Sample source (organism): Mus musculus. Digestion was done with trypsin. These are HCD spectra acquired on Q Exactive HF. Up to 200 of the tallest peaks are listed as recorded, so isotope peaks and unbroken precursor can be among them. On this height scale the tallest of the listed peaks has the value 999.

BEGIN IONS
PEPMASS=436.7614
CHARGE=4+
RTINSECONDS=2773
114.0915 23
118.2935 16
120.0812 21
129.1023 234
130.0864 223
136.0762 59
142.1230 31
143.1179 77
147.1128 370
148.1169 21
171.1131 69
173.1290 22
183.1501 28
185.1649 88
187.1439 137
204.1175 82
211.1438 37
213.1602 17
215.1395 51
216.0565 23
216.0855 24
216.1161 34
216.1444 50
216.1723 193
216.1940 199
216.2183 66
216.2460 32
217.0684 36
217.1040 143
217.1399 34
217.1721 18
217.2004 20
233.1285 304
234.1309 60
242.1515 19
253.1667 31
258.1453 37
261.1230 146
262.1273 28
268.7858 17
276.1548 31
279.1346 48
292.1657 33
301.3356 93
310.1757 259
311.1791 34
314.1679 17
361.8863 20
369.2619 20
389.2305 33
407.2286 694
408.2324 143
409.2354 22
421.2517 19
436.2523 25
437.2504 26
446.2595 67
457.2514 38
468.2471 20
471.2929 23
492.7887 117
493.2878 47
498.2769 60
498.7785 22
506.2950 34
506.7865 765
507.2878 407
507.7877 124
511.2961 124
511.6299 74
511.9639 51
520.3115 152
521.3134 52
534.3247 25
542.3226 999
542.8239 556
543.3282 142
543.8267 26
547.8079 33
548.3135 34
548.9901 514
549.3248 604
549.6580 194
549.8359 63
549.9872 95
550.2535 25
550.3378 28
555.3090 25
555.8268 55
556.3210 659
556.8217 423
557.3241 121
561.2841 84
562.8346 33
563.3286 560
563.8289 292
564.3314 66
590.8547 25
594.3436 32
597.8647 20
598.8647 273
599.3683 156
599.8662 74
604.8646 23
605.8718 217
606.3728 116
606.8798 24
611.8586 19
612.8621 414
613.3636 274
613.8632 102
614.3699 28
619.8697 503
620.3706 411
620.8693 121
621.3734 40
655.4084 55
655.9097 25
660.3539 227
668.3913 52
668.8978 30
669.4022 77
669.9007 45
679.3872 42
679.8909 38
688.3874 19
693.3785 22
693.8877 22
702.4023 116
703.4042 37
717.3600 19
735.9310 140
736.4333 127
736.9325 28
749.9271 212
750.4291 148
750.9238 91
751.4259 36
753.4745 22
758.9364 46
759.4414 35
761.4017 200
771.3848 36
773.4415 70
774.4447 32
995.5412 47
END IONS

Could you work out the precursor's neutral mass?
The calculation (m/z − 1.00728) × 4 returns 1743.016 Da.

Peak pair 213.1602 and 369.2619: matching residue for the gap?
The interval measures 156.1017 and matches arginine (R), residue mass 156.1011.

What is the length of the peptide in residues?
The peptide has 16 residues.

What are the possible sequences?
VLRTSGARGNVIIPYK [99%]

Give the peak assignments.
129.10 y1-H2O, 130.09 y1-NH3, 136.08 imm. Y, 147.11 y1, 148.12 y1 iso1, 185.16 a2, 204.12 y3++, 213.16 b2, 292.17 y2-H2O, 310.18 y2, 311.18 y2 iso1, 369.26 b3, 407.23 y3, 408.23 y3 iso1, 409.24 y3 iso2, 421.25 b8++, 498.28 b10-NH3++, 498.78 b10-NH3++ iso1, 506.79 b10++, 507.29 b10++ iso1, 507.79 b10++ iso2, 511.30 y14+++, 511.63 y14+++ iso1, 511.96 y14+++ iso2, 520.31 y4, 521.31 y4 iso1, 547.81 b11-NH3++, 548.31 b11-NH3++ iso1, 548.99 y15+++, 549.32 y15+++ iso1, 549.66 y15+++ iso2, 549.99 y15+++ iso3, 556.32 b11++, 556.82 b11++ iso1, 557.32 b11++ iso2, 594.34 y11++, 612.86 b12++, 613.36 b12++ iso1, 613.86 b12++ iso2, 614.37 b12++ iso3, 669.40 b13++, 669.90 b13++ iso1, 679.39 y13-H2O++, 679.89 y13-H2O++ iso1, 688.39 y13++, 995.54 b10-NH3
Further peaks fit a co-eluting peptide: LTVDGLEK [z=2] - 215.14 b2, 276.15 y2, 446.26 y4, 561.28 y5, 660.35 y6, 761.40 y7